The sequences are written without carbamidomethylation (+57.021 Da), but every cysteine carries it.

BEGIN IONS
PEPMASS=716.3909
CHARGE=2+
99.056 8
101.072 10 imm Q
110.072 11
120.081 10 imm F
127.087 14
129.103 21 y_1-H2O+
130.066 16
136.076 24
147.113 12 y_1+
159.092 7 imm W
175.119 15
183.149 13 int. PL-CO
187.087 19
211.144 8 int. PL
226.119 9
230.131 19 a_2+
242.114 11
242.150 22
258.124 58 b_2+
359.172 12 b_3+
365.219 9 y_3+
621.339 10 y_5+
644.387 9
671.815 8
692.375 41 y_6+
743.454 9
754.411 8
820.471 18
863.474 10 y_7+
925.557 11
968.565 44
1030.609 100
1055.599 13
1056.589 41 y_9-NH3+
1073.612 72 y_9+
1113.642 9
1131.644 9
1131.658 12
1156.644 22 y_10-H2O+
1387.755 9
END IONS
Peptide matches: {"AWTPLK(carb)AQQFAK": "90%"}
PTMs: carbamylation on K6
Theoretical neutral mass: 1430.7670 Da
Share of listed intensity explained: 48%
Cleavages seen: 7 of 11
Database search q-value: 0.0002
Precursor neutral mass: 1430.767 Da

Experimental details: The sample comes from Enterobacter cloacae. Conditions of this sample: strain: ATCC 23355; material: cell lysate; extract: streptavidin enrichment of click-labelled proteins. Digestion: trypsin. The instrument used was Q Exactive Plus. Note that fragments of known charge are reported as if singly charged.